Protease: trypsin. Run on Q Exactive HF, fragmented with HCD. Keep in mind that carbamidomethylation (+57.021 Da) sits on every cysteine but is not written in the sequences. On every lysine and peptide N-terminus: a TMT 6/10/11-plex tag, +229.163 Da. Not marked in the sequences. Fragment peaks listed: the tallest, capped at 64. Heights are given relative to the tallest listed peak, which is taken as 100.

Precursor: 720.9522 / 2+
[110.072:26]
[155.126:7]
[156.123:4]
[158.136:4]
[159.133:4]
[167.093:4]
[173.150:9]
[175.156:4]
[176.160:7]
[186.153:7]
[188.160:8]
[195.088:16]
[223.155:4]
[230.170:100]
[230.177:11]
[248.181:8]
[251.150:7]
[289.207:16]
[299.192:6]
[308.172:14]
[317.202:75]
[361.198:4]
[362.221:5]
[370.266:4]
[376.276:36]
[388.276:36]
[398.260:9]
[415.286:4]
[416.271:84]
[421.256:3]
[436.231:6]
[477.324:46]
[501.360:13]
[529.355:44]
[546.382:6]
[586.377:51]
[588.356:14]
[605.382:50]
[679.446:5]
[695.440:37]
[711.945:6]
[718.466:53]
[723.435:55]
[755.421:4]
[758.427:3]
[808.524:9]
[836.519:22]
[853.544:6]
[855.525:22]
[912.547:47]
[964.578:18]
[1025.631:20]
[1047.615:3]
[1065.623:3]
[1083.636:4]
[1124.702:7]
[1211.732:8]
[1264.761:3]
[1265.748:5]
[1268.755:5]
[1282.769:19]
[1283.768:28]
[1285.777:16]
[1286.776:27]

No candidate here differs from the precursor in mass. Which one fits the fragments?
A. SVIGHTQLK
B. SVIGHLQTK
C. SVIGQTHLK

Answer: B
Tally of matched b and y ions: 13 for A, 17 for B and 10 for C.

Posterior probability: 99%
What each peak is: 376.276 is y1, 477.324 is y2, 605.382 is y3, 718.466 is y4, 855.525 is y5, 912.547 is y6, 1025.631 is y7, 1124.702 is y8, 317.202 is b1, 416.271 is b2, 529.355 is b3, 586.377 is b4, 723.435 is b5, 362.221 is b5^2+, 836.519 is b6, 964.578 is b7, 1065.623 is b8, 588.356 is y3-17, 398.260 is b2-18, 1047.615 is b8-18, 289.207 is a1, 388.276 is a2, 501.360 is a3, 695.440 is a5, 808.524 is a6, 711.945 is p-18^2+, 167.093 is int. GH-28, 195.088 is int. GH, 223.155 is int. HL-28, 251.150 is int. HL, 308.172 is int. IGH, 421.256 is int. IGHL, 436.231 is int. GHLQ, 110.072 is Imm-H, 230.170 is tag ion